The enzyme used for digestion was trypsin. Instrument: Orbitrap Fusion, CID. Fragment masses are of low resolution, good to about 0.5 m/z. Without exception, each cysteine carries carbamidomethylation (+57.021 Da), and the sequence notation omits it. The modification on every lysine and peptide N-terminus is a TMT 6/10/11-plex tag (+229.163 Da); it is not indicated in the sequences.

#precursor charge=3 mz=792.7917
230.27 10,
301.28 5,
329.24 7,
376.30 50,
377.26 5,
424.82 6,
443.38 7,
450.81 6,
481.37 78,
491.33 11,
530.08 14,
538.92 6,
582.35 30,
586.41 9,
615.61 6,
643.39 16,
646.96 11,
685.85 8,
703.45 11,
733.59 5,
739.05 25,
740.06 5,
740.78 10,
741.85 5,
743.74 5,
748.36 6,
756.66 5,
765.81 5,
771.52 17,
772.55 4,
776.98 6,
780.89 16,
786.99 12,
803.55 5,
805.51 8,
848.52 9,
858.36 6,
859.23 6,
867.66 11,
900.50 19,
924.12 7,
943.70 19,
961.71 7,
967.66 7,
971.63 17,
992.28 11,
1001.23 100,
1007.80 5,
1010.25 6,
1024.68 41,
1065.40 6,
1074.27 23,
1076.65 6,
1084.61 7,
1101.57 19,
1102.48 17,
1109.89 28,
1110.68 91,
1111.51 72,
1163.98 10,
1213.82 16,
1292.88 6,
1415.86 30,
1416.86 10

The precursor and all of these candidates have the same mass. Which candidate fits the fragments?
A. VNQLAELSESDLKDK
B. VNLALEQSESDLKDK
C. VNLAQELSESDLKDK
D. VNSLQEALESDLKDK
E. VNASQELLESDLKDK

Option D, VNSLQEALESDLKDK.

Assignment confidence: 0.99
Annotated peaks: 301.28 [a(1)], 329.24 [b(1)], 376.30 [y(1)], 377.26 [y(1) iso1], 424.82 [y(3)²⁺], 443.38 [b(2)], 481.37 [y(4)²⁺], 491.33 [y(2)], 538.92 [y(5)²⁺], 582.35 [y(6)²⁺], 643.39 [b(4)], 646.96 [y(7)²⁺], 703.45 [y(8)²⁺], 739.05 [y(9)²⁺], 771.52 [b(5)], 772.55 [b(5) iso1], 786.99 [precursor-H2O³⁺], 803.55 [y(10)²⁺], 848.52 [y(3)], 867.66 [y(11)²⁺], 900.50 [b(6)], 924.12 [y(12)²⁺], 943.70 [b(13)²⁺ or y(4)-H2O], 961.71 [y(4)], 967.66 [y(13)²⁺], 971.63 [b(7)], 992.28 [b(14)-H2O²⁺], 1001.23 [b(14)²⁺], 1024.68 [y(14)²⁺], 1076.65 [y(5)], 1084.61 [b(8)], 1213.82 [b(9)], 1292.88 [y(7)], 1415.86 [b(11)], 1416.86 [b(11) iso1]